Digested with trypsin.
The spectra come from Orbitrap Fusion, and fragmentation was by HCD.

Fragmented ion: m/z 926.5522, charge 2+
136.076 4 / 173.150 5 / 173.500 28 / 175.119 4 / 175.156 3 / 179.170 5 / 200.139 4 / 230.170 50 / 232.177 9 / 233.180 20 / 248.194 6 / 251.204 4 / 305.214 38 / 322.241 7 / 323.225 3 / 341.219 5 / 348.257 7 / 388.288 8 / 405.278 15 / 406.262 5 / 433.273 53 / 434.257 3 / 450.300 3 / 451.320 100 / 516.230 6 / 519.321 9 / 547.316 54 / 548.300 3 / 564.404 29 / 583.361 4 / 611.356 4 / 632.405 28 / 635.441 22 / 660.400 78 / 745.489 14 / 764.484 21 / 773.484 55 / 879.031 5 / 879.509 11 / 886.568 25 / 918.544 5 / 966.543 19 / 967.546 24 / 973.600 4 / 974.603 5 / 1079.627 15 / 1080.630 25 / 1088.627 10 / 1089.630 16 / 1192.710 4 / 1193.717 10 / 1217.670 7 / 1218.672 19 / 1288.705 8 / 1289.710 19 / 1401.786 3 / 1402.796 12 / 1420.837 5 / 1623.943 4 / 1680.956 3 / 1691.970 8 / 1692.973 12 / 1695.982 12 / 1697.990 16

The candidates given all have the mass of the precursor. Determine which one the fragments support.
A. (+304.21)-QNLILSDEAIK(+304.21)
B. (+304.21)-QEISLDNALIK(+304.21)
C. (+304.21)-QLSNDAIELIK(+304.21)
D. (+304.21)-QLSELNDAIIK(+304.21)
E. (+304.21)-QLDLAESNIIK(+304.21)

The peptide is (+304.21)-QNLILSDEAIK(+304.21) (A). Count the b and y ions that match: 18 for A, 5 for B, 5 for C, 5 for D and 5 for E.

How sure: 99%
Peak annotations:
ion	m/z
tag ion	305.21
NLI internal	341.22
a1	405.28
b1	433.27
y1	451.32
a2	519.32
b2	547.32
y2	564.40
a3	632.41
y3	635.44
b3	660.40
a4	745.49
y4	764.48
b4	773.48
y5	879.51
b5	886.57
y6	966.54
b6	973.60
y7	1079.63
b7	1088.63
y8	1192.71
b8	1217.67
b9	1288.71
b10	1401.79